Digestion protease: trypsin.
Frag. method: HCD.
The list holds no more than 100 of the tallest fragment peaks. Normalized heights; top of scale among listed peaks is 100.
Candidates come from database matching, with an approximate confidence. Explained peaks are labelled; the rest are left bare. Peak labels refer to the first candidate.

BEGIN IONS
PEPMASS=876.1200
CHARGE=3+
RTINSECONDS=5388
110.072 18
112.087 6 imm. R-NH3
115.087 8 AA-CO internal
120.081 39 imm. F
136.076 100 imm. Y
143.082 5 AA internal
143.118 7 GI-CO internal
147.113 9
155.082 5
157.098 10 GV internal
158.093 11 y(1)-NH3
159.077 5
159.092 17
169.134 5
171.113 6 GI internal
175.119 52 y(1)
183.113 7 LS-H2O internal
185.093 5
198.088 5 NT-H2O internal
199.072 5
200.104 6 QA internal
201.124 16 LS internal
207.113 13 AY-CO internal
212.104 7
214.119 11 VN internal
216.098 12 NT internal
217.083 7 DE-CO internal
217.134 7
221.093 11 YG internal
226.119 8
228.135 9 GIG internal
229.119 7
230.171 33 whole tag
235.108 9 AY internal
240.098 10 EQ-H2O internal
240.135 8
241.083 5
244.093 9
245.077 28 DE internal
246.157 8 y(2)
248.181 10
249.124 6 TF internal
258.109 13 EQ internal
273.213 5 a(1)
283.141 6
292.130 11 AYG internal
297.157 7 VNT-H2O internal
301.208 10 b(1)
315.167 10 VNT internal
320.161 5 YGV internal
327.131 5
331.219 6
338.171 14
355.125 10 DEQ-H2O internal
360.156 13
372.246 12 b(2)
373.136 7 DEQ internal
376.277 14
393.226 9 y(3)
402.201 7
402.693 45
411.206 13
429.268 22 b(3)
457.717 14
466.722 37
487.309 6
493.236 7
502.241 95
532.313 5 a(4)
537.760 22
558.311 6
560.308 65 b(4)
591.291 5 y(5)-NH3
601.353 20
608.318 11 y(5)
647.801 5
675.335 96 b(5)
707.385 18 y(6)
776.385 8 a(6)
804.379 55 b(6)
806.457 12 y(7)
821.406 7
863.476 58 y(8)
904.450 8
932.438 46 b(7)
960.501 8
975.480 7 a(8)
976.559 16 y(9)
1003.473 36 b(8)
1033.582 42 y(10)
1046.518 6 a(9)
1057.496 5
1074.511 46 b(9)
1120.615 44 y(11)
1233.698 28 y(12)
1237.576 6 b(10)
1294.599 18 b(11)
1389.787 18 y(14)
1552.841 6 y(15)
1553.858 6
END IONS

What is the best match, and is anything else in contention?
[TMT6plex]-AAGMDEQAAYGVLSGIGVVNTFAR (prob. 99%)

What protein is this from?
SD10469p (Dmel\CG8468, Q7K1L4), residues 510 to 533.

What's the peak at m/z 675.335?
m/z 675.335 represents b(5), namely the first 5 residues (AAGMD), charge 1+.

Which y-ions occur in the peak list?
y1, y2, y3, y5, y6, y7, y8, y9, y10, y11, y12, y14 and y15.